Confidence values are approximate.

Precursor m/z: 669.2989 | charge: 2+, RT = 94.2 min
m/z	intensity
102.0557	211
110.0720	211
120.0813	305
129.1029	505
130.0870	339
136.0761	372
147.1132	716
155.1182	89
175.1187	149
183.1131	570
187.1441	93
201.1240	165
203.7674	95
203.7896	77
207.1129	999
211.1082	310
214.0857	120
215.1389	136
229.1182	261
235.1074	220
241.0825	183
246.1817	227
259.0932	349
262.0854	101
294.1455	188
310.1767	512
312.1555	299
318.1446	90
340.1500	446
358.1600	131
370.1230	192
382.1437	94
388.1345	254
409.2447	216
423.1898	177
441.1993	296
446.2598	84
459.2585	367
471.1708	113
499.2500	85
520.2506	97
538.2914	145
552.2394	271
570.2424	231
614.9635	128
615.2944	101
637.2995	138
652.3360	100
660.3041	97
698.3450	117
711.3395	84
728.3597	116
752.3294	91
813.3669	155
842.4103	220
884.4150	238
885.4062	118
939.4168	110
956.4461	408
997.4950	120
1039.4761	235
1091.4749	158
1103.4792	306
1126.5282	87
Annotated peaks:
147.1132: y1+ +K
310.1767: y2+ +Y
409.2447: y3+ +V
538.2914: y4+ +E
728.3597: y5+ +W(+3.99)
842.4103: y6+ +N
956.4461: y7+ +N
1103.4792: y8+ +M(+15.99)
552.2394: y8++
235.1074: b2+ +SF
382.1437: b3+ +M(+15.99)
129.1029: y1-H2O+
130.0870: y1-NH3+
711.3395: y5-NH3+
939.4168: y7-NH3+
318.1446: b3-CH4SO+
207.1129: a2+
637.2995: precursor-CH4SO++
102.0557: immonium E
120.0813: immonium F
136.0761: immonium Y
Top hit: SFM(+15.99)NNW(+3.99)EVYK
P(correct): 0.90
Calculated mass: 1336.5758 Da
Precursor mass error: +5.6 ppm
Intensity explained: 45%
Bond coverage: 8 of 9
Protein's organism: Homo sapiens
Precursor neutral mass: 1336.583 Da
Residues whose order the peaks leave open: S1-F2

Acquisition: The sample derives from Homo sapiens. Conditions of this sample: run type: pooled QC; method: Q Exactive HF-X, label-free data-dependent acquisition, unfractionated. Digestion of the proteins employed trypsin. These are HCD spectra.